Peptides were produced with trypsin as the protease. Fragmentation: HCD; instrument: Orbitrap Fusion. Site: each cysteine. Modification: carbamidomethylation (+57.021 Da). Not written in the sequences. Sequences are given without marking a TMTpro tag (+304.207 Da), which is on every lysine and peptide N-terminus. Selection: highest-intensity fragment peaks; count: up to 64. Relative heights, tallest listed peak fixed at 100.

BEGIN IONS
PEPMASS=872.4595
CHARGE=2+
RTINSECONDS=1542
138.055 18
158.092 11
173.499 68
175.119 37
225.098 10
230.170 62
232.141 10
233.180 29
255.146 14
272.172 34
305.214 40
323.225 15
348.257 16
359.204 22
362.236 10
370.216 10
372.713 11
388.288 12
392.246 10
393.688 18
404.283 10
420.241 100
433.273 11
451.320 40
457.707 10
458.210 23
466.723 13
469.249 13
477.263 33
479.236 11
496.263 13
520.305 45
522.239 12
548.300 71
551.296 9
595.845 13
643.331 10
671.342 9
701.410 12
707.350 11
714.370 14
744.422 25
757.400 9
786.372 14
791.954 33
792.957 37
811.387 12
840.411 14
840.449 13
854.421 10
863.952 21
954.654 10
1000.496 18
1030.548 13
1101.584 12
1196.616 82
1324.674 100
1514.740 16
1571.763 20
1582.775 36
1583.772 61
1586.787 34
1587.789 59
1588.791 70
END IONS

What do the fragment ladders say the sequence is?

The precursor's neutral mass is 1742.904 Da, given m/z 872.4595 and charge 2+.

Start at 19.018 (water plus a proton) and follow the y series from the C-terminus:
y1 175.119: +156.101 = R
y2 272.172: +97.053 = P
y3 359.204: +87.032 = S
y4 496.263: +137.059 = H
y5 643.331: +147.068 = F
y6 714.370: +71.039 = A
y? 1000.496: +286.126 = residues left unassigned
y? 1196.616: +196.120 = possibly P + V
y? 1324.674: +128.058 = possibly Q, or A + G
The gap from the last y ion to the whole peptide (MH+) is 419.24, which corresponds to D with the terminal +304.21

Here is the b series, read from the N-terminus and starting from a proton (1.007):
b1 420.241: +419.234 = D with the terminal +304.21
b2 477.263: +57.022 = G
b3 548.300: +71.037 = A
b5 744.422: +196.122 = possibly P + V
b? 1030.548: +286.126 = residues left unassigned
b? 1101.584: +71.036 = A

What the steps support is DGA[196.122 Da][286.126 Da]AFHSPR; they leave the rest open.

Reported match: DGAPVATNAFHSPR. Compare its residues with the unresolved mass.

196.122: PV, 196.121 by calculation
286.126: ATN, 286.128 by calculation
Whole peptide: calculated 1742.902 Da, measured 1742.904.

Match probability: 99%
Identified fragments: 158.092 y1-NH3+, 175.119 y1+, 225.098 int HS, 255.146 y2-NH3+, 272.172 y2+, 305.214 tag ion, 359.204 y3+, 392.246 a1+, 420.241 b1+, 477.263 b2+, 479.236 y4-NH3+, 496.263 y4+, 520.305 a3+, 548.300 b3+, 643.331 y5+, 714.370 y6+, 744.422 b5+, 811.387 y7-NH3+, 863.952 prec-NH3++, 1000.496 y9+, 1030.548 b8+, 1101.584 b9+, 1196.616 y11+, 1324.674 y13+